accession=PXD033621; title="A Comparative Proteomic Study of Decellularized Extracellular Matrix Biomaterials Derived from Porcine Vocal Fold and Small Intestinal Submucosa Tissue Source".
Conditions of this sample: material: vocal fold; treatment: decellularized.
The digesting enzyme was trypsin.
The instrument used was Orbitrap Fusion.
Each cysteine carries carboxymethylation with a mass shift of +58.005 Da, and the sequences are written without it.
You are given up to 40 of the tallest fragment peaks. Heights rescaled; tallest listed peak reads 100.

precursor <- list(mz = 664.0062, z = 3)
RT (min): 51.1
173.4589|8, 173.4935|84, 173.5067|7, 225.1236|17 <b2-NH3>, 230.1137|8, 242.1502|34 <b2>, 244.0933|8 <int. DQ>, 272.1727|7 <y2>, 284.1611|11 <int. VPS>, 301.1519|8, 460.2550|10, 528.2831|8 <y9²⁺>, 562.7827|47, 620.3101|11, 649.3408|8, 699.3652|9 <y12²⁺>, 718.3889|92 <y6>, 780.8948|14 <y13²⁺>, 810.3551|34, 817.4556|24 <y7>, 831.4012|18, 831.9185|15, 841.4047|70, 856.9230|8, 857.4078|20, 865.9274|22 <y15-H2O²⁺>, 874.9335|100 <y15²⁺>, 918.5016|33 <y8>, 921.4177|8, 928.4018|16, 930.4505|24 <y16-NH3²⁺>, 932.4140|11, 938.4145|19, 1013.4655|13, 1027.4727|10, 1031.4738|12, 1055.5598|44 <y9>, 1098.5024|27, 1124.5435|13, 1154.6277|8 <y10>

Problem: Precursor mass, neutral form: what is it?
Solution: 1988.997 Da. Working: subtract the proton mass 1.00728 from the m/z, then multiply by 3.

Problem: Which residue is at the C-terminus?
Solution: R = arginine.

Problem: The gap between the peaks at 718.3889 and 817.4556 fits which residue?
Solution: Measured gap 99.0667 versus residue mass 99.0684: a match to valine (V).

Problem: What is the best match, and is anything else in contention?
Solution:
1. IQSTYDQVHTVPSYVPR	confident, 99%

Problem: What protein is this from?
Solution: ABI family member 3 binding protein (ABI3BP, A0A8D1C1Z1), residues 223 to 239; number of other genes with the same peptide: 8.

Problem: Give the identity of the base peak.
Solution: Ion: y15²⁺. m/z: 874.9335. Corresponds to the last 15 residues (STYDQVHTVPSYVPR), charge 2+.